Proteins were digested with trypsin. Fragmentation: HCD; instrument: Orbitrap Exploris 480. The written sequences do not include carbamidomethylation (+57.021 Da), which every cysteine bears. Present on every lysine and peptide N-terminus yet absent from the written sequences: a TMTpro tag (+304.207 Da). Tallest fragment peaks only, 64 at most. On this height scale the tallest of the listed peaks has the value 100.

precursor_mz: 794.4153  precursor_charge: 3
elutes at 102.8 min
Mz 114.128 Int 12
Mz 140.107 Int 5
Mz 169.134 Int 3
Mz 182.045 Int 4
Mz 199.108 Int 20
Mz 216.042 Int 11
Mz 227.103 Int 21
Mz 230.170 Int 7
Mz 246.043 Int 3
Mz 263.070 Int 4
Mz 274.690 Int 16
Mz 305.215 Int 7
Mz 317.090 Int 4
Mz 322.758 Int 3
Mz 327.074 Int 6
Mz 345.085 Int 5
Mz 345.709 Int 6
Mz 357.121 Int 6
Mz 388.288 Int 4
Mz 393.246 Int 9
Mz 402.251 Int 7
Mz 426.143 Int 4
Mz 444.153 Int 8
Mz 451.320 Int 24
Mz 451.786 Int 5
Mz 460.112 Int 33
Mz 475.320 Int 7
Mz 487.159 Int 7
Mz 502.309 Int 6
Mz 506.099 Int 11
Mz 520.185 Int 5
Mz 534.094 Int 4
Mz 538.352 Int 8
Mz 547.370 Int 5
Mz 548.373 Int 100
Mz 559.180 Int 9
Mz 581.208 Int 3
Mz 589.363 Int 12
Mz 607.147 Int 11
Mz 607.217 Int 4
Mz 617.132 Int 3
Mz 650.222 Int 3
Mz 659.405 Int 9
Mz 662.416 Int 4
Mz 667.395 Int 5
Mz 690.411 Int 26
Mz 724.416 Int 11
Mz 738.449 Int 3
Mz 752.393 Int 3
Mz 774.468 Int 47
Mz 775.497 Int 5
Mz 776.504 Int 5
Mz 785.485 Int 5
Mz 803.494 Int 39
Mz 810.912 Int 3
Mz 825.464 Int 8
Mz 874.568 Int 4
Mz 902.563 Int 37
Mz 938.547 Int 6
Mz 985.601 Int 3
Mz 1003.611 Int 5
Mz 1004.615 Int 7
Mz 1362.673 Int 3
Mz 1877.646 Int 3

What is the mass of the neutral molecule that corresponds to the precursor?
2380.224 Da [(m/z − 1.00728) × 3].

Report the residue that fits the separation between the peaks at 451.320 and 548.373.
With a residue mass of 97.053, proline (P) matches the gap of 97.053.

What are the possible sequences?
GINTLVTY(+79.97)DM(+15.99)VPEPK 0.99

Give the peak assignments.
451.320  y1
548.373  y2
274.690  y2++
774.468  y4
475.320  b2
589.363  b3
690.411  b4
803.494  b5
902.563  b6
1003.611  b7
659.405  y3-H2O
785.485  b5-H2O
985.601  b7-H2O
662.416  a4
775.497  a5
874.568  a6
199.108  int. PE-CO
227.103  int. PE
263.070  int. DM(+15.99)
317.090  int. TY(+79.97)-CO
327.074  int. TY(+79.97)-H2O
345.085  int. TY(+79.97)
426.143  int. VTY(+79.97)-H2O
444.153  int. VTY(+79.97)
460.112  int. TY(+79.97)D
506.099  int. Y(+79.97)DM(+15.99)
559.180  int. VTY(+79.97)D
607.147  int. TY(+79.97)DM(+15.99)
216.042  Y(ph) immonium
305.215  cleaved tag

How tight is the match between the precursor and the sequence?
The calculated value is m/z 794.4155, and the resulting error is -0.2 ppm.

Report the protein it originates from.
Cytochrome c oxidase subunit 5A, mitochondrial (COX5A, P20674), residues 73 to 87.

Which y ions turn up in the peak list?
y1, y2 and y4.

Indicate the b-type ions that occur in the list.
b2, b3, b4, b5, b6 and b7.